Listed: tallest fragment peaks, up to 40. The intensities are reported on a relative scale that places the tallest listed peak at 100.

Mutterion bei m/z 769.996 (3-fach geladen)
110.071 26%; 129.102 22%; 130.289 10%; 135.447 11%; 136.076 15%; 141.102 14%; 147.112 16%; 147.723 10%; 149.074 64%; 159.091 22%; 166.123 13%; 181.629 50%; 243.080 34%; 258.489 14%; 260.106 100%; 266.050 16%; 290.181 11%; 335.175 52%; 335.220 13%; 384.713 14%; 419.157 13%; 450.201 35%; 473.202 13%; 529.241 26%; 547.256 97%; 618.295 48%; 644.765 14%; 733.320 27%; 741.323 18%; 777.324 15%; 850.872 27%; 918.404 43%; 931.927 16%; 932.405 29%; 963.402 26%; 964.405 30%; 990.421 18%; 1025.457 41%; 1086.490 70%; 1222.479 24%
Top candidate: MQWYAFHEEPAGGADAPN[Deamidated]GMK, probability 99%
Molecular formula: C102H142N26O32S2
Bond coverage: 11 of 20
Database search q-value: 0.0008
Peaks accounted for: imm. H (110.07); y1-H2O (129.10); imm. Y (136.08); y1 (147.11); imm. W (159.09); b2-NH3 (243.08); b2 (260.11); y3 (335.18); y4 (450.20); y5 (547.26); y6 (618.30); y7 (733.32); y15++ (741.32); y10 (918.40); b7 (964.41); y12 (1086.49); b9 (1222.48)

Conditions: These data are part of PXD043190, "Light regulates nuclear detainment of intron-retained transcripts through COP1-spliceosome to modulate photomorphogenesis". The analysed material came from Arabidopsis thaliana. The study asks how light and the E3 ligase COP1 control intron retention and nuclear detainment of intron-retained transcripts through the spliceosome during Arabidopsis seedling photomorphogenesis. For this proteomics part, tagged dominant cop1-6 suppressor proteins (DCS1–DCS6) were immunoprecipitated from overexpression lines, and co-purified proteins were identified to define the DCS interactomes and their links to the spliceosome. Conditions of this sample: genotype: DCS3 overexpression (HA tag); treatment: immunoprecipitation bait DCS3 (HA tag). Protease: trypsin. Instrument = Orbitrap Fusion; fragmentation = HCD.